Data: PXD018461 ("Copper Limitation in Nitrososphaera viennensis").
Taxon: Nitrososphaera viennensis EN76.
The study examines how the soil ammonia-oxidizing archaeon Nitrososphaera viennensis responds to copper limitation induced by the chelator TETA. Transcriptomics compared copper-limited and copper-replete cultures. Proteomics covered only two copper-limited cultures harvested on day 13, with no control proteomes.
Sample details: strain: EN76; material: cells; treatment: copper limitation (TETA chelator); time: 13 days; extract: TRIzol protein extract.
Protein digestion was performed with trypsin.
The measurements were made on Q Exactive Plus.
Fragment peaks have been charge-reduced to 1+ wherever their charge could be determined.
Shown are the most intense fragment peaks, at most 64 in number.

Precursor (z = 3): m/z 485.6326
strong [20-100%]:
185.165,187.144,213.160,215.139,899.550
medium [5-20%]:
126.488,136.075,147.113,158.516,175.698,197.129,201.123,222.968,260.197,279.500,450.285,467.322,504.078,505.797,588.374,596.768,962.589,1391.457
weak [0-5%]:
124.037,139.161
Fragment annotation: [(147.113, "y1 +K"), (260.197, "y2 +L"), (588.374, "y5 +AKE"), (899.550, "y8 +PTL"), (450.285, "y8++"), (215.139, "b2 +IT"), (505.797, "y9-H2O++"), (197.129, "b2-H2O"), (187.144, "a2"), (185.165, "int. LV-CO"), (213.160, "int. LV")]
Suggested sequence: ITLVEPTLAKELK [90%]
PTMs: none; Chemical formula: C67H119N15O20; Share of listed intensity explained: 77%; Cleavages seen: 5 of 12; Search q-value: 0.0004; Protein: 30S ribosomal protein S26e (rps26e, A0A060HHC6); Taxon: Nitrososphaera viennensis; Neutral mass: 1453.876 Da; Stretches of unproven order: I1-T2, L3-E5, P6-L8, A9-E11